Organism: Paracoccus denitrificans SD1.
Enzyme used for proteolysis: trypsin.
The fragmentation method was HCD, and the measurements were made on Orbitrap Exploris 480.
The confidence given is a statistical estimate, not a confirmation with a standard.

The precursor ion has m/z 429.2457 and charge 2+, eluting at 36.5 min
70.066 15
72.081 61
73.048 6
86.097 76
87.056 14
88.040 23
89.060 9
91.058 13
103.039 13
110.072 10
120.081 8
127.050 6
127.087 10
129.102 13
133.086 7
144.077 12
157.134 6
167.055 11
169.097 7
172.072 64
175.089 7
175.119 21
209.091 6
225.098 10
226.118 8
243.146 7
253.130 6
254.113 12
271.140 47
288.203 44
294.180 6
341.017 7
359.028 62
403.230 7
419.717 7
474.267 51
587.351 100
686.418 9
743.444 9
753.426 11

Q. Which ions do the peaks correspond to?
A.
* 72.081 = imm V
* 86.097 = imm L/I
* 87.056 = a1
* 144.077 = a2
* 172.072 = b2
* 175.119 = y1
* 243.146 = a3
* 253.130 = b3-H2O
* 254.113 = b3-NH3
* 271.140 = b3
* 288.203 = y2
* 294.180 = y5^2
* 474.267 = y4
* 587.351 = y5
* 686.418 = y6
* 743.444 = y7

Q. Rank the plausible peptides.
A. NGVLGEIR
Est. probability: 99%

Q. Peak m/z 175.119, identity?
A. The ion y1 accounts for m/z 175.119: the last residue (R), charge 1+.

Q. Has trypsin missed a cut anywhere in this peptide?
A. There are none.

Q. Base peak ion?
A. m/z 587.351: y5, the last 5 residues (LGEIR), charge 1+.

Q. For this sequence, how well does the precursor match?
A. m/z (calc) = 429.2456; error = +0.2 ppm.